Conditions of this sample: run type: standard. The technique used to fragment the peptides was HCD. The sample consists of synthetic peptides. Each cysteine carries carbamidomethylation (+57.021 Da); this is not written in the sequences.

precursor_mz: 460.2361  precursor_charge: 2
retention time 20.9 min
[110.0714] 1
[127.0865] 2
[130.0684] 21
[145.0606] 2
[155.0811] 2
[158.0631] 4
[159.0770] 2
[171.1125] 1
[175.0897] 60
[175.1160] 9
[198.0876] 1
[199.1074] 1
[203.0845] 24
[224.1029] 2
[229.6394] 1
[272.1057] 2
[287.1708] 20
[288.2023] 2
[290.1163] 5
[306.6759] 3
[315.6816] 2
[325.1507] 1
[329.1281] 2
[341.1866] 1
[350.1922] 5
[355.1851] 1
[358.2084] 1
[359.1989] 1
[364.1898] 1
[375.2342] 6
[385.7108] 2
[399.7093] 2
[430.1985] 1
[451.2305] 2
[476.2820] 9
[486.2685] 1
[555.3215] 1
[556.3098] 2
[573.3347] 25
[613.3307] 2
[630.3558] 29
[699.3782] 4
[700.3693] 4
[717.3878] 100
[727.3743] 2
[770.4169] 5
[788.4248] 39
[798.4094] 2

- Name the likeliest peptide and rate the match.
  {"MASGPTSIR": "almost certain"}

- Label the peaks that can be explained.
  internal-GP-CO = 127.0865, internal-SG = 145.0606, internal-GP = 155.0811, internal-AS = 159.0770, internal-PT-CO = 171.1125, a2 = 175.0897, y1 = 175.1160, internal-PT = 199.1074, b2 = 203.0845, y4-H2O²⁺ = 229.6394, b3-H2O = 272.1057, y5²⁺ = 287.1708, y2 = 288.2023, b3 = 290.1163, y6-H2O²⁺ = 306.6759, y6²⁺ = 315.6816, b4-H2O = 329.1281, y7-H2O²⁺ = 350.1922, y3-NH3 = 358.2084, y7²⁺ = 359.1989, y3 = 375.2342, y8-H2O²⁺ = 385.7108, p-H2O²⁺ = 451.2305, y4 = 476.2820, y5-H2O = 555.3215, y5-NH3 = 556.3098, y5 = 573.3347, y6-NH3 = 613.3307, y6 = 630.3558, y7-H2O = 699.3782, y7 = 717.3878, y8-H2O = 770.4169, y8 = 788.4248